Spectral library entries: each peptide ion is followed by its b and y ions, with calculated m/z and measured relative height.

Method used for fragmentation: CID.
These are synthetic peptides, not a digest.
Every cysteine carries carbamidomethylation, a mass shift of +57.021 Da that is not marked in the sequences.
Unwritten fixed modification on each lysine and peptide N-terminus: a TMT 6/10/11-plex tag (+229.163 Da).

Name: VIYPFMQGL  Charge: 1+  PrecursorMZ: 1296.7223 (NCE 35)
-----
442.32 37 b2
448.22 2 y4
595.29 1 y5
605.39 100 b3
692.34 34 y6
702.44 6 b4
849.51 24 b5
855.41 26 y7
968.49 3 y8
980.55 25 b6
1108.61 30 b7
1165.63 11 b8
-----

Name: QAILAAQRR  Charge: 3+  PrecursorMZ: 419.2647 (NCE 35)
-----
166.11 2 y2(2+)
175.12 38 y1
230.14 8 y3(2+)
265.66 8 y4(2+)
301.18 12 y5(2+)
331.22 4 y2
358.23 32 b1
429.27 53 b2
449.78 11 y8(2+)
459.28 9 y3
530.32 13 y4
541.34 80 b8(2+)
542.35 100 b3
601.35 11 y5
655.43 34 b4
714.44 4 y6
726.47 11 b5
797.51 3 b6
925.57 3 b7
-----

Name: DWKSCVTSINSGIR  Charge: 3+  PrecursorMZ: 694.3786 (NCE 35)
-----
273.65 4 y5(2+)
345.22 29 y3
424.24 1 y8(2+)
432.26 4 y4
444.77 9 b3(2+)
473.77 3 y9(2+)
488.29 8 b4(2+)
531.28 6 b2
546.30 10 y5
553.78 3 y10(2+)
568.30 41 b5(2+)
597.30 2 y11(2+)
617.84 22 b6(2+)
659.38 20 y6
668.36 28 b7(2+)
711.88 15 b8(2+)
746.42 17 y7
768.42 11 b9(2+)
775.93 18 y12(2+)
825.44 28 b10(2+)
847.46 30 y8
868.96 100 b11(2+)
888.53 24 b3
897.47 39 b12(2+)
946.53 13 y9
954.01 32 b13(2+)
975.57 2 b4
1106.56 4 y10
1193.59 9 y11
1234.67 4 b6
-----